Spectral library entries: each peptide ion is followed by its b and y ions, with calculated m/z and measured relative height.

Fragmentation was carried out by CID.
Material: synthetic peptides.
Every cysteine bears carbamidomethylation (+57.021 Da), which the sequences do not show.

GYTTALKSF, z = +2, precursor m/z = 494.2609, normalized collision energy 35
166.0863 36 y1
221.0921 6 b2
253.1183 20 y2
283.1708 2 y5 2+
322.1397 13 b3
368.2054 4 b7 2+
381.2133 35 y3
384.2185 9 y7 2+
411.7214 100 b8 2+
423.1874 11 b4
565.3344 17 y5
607.3086 29 b6
666.3821 16 y6
735.4036 11 b7
767.4298 16 y7
822.4356 19 b8
930.4931 1 y8

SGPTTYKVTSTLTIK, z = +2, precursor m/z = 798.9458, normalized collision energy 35
242.1135 2 b3
260.1969 7 y2
343.1612 3 b4
361.2445 14 y3
368.1872 1 b7 2+
382.2316 2 y7 2+
444.2089 5 b5
468.2453 4 b9 2+
474.3286 9 y4
495.8133 4 y9 2+
511.7613 1 b10 2+
562.2852 3 b11 2+
575.3763 10 y5
577.3450 4 y10 2+
607.2722 11 b6
618.8271 8 b12 2+
627.8688 8 y11 2+
662.4083 27 y6
669.3510 15 b13 2+
678.3926 3 y12 2+
725.8930 4 b14 2+
726.9191 74 y13 2+
735.3672 13 b7
755.4298 22 y14 2+
763.4560 64 y7
834.4356 29 b8
862.5244 100 y8
935.4833 24 b9
990.6194 86 y9
1022.5153 9 b10
1123.5630 10 b11
1153.6827 77 y10
1236.6471 18 b12
1254.7303 28 y11
1337.6947 19 b13
1355.7781 8 y12
1450.7788 12 b14
1452.8308 2 y13

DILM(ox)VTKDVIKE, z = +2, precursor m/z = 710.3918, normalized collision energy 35
229.1183 7 b2
276.1554 31 y2
342.2024 9 b3
366.2185 1 y6 2+
389.2395 9 y3
409.2280 1 b7 2+
416.7424 1 y7 2+
466.7415 5 b8 2+
488.3079 12 y4
489.2378 18 b4
516.2757 2 b9 2+
539.7943 9 y9 2+
572.8177 2 b10 2+
588.3062 13 b5
596.3363 45 y10 2+
603.3348 11 y5
636.8652 10 b11 2+
652.8784 11 y11 2+
689.3538 13 b6
731.4298 9 y6
817.4488 3 b7
832.4775 24 y7
931.5459 27 y8
932.4758 39 b8
1031.5442 40 b9
1078.5813 17 y9
1144.6282 100 b10
1191.6653 6 y10
1272.7231 2 b11

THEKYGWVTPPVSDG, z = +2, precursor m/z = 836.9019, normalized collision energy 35
239.1139 1 b2
278.0983 1 y3
368.1565 5 b3
377.1667 1 y4
451.7114 1 b7 2+
474.2195 7 y5
496.2514 9 b4
501.2456 1 b8 2+
571.2722 100 y6
600.2958 1 b10 2+
648.8222 3 b11 2+
659.3148 3 b5
672.3199 27 y7
698.3564 29 b12 2+
716.3362 4 b6
741.8724 10 b13 2+
771.3883 4 y8
786.3781 5 y14 2+
799.3859 24 b14 2+
902.4155 8 b7
957.4677 3 y9
1001.4839 32 b8
1014.4891 3 y10
1102.5316 80 b9
1177.5524 5 y11
1199.5844 2 b10
1296.6372 1 b11
1305.6473 5 y12
1395.7056 1 b12
1434.6899 9 y13
1482.7375 1 b13
1571.7489 1 y14

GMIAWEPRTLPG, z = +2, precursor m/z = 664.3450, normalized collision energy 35
189.0692 1 b2
286.1761 1 y3
302.1533 5 b3
373.1904 9 b4
385.2138 1 y7 2+
387.2238 1 y4
471.2367 1 b8 2+
478.2534 1 y8 2+
513.7720 2 y9 2+
521.7606 5 b9 2+
543.3250 2 y5
559.2697 16 b5
570.3140 11 y10 2+
578.3026 54 b10 2+
626.8290 12 b11 2+
635.8343 3 y11 2+
640.3777 46 y6
688.3123 20 b6
769.4203 29 y7
785.3651 1 b7
941.4662 1 b8
955.4996 26 y8
1026.5367 12 y9
1042.5139 3 b9
1139.6207 1 y10
1155.5979 100 b10

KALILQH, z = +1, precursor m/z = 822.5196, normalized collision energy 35
284.1353 2 y2
313.2234 5 b3
397.2194 14 y3
426.3075 17 b4
510.3035 14 y4
539.3915 49 b5
623.3875 18 y5
667.4501 100 b6
694.4246 28 y6